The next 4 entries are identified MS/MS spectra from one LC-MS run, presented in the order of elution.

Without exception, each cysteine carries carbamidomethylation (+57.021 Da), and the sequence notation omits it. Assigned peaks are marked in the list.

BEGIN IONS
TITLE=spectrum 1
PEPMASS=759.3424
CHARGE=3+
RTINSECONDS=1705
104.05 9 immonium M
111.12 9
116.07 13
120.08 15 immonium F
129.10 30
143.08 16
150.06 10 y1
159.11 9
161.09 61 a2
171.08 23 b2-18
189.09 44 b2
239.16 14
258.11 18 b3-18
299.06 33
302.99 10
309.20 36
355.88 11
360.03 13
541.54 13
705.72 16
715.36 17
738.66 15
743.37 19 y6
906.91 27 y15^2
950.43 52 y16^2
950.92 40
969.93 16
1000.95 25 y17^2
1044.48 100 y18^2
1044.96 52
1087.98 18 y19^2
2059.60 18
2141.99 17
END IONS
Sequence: TSSTSYNRGDSTFESKSYKM
Posterior probability: 90%
PTMs: none | Matched intensity: 51% | Backbone bonds with an ion: 7 of 19 | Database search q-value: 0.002 | Source protein: Fibrinogen alpha chain (FGA, P02671) | Precursor neutral mass: 2275.005 Da

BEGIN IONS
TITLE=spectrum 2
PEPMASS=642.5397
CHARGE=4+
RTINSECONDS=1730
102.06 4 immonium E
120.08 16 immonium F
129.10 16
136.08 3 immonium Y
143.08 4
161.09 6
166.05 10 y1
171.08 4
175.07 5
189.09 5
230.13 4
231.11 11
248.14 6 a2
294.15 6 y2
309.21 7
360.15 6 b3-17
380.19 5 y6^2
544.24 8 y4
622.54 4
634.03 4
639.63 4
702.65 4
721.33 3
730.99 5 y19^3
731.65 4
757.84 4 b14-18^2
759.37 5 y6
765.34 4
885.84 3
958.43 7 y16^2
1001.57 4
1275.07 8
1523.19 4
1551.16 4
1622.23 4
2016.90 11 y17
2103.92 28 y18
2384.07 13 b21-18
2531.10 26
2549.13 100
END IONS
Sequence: QFTSSTSYNRGDSTFESKSYKM[+15.9949]
Posterior probability: 90%
PTMs: oxidation on M22 | Matched intensity: 36% | Backbone bonds with an ion: 8 of 21 | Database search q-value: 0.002 | Source protein: Fibrinogen alpha chain (FGA, P02671) | Precursor neutral mass: 2566.130 Da

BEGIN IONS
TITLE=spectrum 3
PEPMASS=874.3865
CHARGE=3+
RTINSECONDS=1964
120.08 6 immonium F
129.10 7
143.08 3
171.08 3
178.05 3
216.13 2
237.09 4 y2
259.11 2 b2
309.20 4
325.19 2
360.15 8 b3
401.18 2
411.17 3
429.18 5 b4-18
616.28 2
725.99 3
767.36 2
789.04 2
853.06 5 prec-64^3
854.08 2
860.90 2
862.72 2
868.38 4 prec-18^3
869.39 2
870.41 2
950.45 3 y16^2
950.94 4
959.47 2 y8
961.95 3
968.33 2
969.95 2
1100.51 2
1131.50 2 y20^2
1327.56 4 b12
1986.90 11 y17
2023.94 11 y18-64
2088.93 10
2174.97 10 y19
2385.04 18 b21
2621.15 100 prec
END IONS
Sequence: [-17.0265]-QFTSSTSYNRGDSTFESKSYKM[+15.9949]A
Posterior probability: 90%
PTMs: cyclisation to pyroglutamate on the N-terminus and oxidation on M22 | Matched intensity: 73% | Backbone bonds with an ion: 8 of 22 | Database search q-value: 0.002 | Source protein: Fibrinogen alpha chain (FGA, P02671) | Precursor neutral mass: 2620.138 Da

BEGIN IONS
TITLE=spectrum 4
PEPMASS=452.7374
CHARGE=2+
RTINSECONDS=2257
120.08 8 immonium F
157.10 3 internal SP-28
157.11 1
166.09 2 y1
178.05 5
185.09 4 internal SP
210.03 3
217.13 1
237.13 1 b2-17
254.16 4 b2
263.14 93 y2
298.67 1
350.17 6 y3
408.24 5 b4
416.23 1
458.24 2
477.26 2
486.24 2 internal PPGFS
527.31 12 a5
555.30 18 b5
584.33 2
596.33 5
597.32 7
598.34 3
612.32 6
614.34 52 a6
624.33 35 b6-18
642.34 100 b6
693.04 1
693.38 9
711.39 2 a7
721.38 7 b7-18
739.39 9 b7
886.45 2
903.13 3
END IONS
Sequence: RPPGFSPF
Posterior probability: 90%
PTMs: none | Matched intensity: 87% | Backbone bonds with an ion: 5 of 7 | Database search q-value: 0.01 | Source protein: Kininogen-1 (KNG1, P01042) | Precursor neutral mass: 903.460 Da

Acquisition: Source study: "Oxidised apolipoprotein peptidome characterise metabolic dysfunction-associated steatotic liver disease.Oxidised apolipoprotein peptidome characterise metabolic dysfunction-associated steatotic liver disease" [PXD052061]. The sample under study is from Homo sapiens. Sample details: material: serum. No protease was used to prepare these peptides. Analysis was carried out on Q Exactive.